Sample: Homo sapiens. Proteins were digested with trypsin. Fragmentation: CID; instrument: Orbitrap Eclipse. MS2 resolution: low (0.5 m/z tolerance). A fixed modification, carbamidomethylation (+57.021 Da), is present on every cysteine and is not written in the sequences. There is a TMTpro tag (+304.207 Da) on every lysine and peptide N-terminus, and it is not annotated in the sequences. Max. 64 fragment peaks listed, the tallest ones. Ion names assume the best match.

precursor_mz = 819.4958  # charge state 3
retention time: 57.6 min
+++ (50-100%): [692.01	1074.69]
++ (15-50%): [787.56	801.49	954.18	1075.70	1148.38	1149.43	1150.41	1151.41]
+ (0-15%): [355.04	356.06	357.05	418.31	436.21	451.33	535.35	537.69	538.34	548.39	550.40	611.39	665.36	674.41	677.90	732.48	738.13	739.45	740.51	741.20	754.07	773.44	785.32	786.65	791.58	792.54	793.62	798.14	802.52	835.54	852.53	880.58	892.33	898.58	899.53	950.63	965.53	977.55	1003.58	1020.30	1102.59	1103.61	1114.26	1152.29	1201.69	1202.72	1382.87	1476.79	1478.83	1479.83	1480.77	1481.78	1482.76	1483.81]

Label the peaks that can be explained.
451.33 -> y1, 550.40 -> y2, 665.36 -> y3, 880.58 -> y5, 977.55 -> y6, 1074.69 -> y7, 537.69 -> y7++, 754.07 -> y8++, 835.54 -> y9++, 1020.30 -> y13++, 418.31 -> b1, 674.41 -> b4, 787.56 -> b5, 950.63 -> b6, 1382.87 -> b7, 692.01 -> b7++, 1479.83 -> b8, 1003.58 -> b13++, 954.18 -> b12++ or y12-H2O++, 1075.70 -> y7 isotope, 1480.77 -> b8 isotope

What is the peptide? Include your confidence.
INAAIYKPPSQDVK [almost certain]